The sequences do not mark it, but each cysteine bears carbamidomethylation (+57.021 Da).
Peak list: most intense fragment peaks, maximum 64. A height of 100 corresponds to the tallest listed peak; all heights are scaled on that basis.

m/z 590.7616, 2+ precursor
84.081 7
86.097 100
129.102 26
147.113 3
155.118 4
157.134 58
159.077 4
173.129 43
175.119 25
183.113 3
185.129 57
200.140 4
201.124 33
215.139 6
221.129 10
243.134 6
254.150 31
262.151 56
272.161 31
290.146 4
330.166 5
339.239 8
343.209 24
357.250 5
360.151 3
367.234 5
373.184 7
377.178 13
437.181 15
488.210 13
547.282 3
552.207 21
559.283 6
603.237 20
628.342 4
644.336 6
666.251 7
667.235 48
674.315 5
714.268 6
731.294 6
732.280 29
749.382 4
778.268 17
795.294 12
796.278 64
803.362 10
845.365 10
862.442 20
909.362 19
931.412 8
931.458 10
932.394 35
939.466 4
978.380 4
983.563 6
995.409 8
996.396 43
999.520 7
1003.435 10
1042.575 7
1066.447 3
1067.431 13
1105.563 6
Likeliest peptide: LASLEN(+0.98)DM(+15.99)DR 99%
Share of listed intensity explained: 71%
Bond coverage: 9 of 9
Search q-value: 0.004
Annotation: 86.097 Imm-L/I; 796.278 y6; 157.134 a2; 185.129 b2; 667.235 y5; 173.129 int SL-CO; 996.396 y8; 932.394 y8-CH4SO; 201.124 int SL; 272.161 b3; 254.150 b3-H2O; 732.280 y6-CH4SO; 175.119 y1; 552.207 y4; 603.237 y5-CH4SO; 909.362 y7; 778.268 y6-H2O; 437.181 y3; 488.210 y4-CH4SO; 1067.431 y9; 845.365 y7-CH4SO; 1003.435 y9-CH4SO; 373.184 y3-CH4SO; 215.139 int LE-CO; 243.134 int LE; 367.234 b4-H2O; 330.166 int SLE; 159.077 int AS; 978.380 y8-H2O; 290.146 y2; 183.113 int SL-H2O

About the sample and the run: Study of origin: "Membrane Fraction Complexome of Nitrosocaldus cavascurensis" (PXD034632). The sample was obtained from Candidatus Nitrosocaldus cavascurensis. The sample: material: cell membrane fraction; medium: freshwater medium with 1 mM ammonium chloride and 1 mM pyruvate; setting: bioreactor batch culture at 68 °C, pH 7.0; extract: n-dodecyl-beta-D-maltoside solubilized membrane proteins, blue-native PAGE gel bands. For digestion, trypsin was used. Instrument for these spectra: Q Exactive HF. Fragment m/z values are singly charged equivalents where a charge could be assigned, and as recorded otherwise.